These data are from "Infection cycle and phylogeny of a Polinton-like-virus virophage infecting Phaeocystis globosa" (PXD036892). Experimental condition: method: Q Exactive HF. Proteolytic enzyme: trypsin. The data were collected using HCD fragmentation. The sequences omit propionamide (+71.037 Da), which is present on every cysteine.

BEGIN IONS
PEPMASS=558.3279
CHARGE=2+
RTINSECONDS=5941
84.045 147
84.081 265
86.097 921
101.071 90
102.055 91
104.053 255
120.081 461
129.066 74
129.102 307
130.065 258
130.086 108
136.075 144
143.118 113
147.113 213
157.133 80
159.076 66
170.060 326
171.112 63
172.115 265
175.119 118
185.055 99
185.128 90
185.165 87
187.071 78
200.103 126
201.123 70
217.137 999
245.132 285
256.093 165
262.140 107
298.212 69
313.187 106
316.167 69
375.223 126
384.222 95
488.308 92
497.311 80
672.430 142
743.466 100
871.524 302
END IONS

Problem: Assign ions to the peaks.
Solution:
147.113	y1 +K
262.140	y2 +D
375.223	y3 +L
488.308	y4 +L
672.430	y6 +IA
871.524	y8 +AQ
245.132	b2 +ML
316.167	b3 +A
129.102	y1-H2O
130.086	y1-NH3
217.137	a2
157.133	internal-LA-CO
185.128	internal-LA
200.103	internal-AQ
298.212	internal-IAL
313.187	internal-LAQ
384.222	internal-AQIA
84.045	immonium Q-NH3
84.081	immonium K-NH3
86.097	immonium L/I
101.071	immonium Q
104.053	immonium M

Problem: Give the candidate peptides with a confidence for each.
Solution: MLAQIALLDK - 0.99

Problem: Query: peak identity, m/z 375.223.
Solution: m/z 375.223 is due to y3, that is, the last 3 residues (LDK), charge 1+.

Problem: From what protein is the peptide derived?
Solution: Ribosomal protein L20 (rpl20, G9FIE1, Phaeocystis antarctica), residues 94 to 103 (shared; other genes: 1).